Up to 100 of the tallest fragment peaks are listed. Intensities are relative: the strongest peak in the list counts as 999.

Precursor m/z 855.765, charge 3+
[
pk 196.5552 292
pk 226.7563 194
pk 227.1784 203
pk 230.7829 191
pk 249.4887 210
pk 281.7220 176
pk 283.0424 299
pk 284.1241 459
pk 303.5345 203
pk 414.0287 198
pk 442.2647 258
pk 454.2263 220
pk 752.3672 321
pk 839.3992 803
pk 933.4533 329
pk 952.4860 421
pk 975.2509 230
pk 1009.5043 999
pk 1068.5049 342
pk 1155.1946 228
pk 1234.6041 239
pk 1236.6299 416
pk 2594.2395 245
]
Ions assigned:
1009.5043 y9
839.3992 y7
284.1241 internal PAD
952.4860 y8
1236.6299 y12
933.4533 b9
752.3672 y6
454.2263 internal PADLG
Best match: EMGAFGLQVPADLGGLGLSNTQYAR
ID confidence: fairly confident, 90%
Matched intensity: 53% | Bonds covered: 6 of 24 | Source protein: Very long-chain specific acyl-CoA dehydrogenase, mitochondrial (ACADVL, A0A671WET0) | Taxon: Sparus aurata | Observed mass: 2564.273 Da

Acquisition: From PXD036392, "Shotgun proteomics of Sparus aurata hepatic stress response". This one is from Sparus aurata. Recorded for this sample: material: liver; trial: net handling; time: 45 days. Enzyme used for proteolysis: trypsin. Tandem mass spectra were obtained on Q Exactive.